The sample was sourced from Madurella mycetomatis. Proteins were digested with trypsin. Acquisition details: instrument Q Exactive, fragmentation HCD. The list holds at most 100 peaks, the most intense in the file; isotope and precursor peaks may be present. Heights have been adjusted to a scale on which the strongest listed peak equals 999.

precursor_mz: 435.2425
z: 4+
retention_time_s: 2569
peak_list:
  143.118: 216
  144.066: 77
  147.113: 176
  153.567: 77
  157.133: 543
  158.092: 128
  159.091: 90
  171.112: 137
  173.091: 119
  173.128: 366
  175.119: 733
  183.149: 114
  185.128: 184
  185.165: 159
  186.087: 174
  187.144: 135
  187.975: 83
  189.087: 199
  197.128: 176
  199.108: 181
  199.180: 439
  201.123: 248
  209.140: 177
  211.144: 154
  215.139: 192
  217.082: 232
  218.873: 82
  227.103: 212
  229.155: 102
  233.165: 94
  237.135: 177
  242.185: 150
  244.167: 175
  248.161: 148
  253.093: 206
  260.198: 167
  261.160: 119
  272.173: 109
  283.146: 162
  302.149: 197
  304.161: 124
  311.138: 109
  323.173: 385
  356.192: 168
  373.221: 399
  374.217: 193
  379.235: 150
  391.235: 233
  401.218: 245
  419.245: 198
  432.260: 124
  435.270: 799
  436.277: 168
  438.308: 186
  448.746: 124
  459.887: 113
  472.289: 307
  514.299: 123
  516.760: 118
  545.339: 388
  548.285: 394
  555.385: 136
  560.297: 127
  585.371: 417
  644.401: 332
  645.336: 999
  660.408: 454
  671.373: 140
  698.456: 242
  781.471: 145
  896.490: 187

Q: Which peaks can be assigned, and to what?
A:
y1 175.12
y2 304.16
y3 432.26
y4 545.34
y5 644.40
y6 781.47
y6^2 391.24
y6^3 261.16
y7 896.49
y7^2 448.75
b2 217.08
y1-17 158.09
b12-17^2 645.34
a2 189.09

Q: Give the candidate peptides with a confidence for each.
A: SEIGQLTLDHVLKER (confident, 99%)

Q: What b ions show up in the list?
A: b2.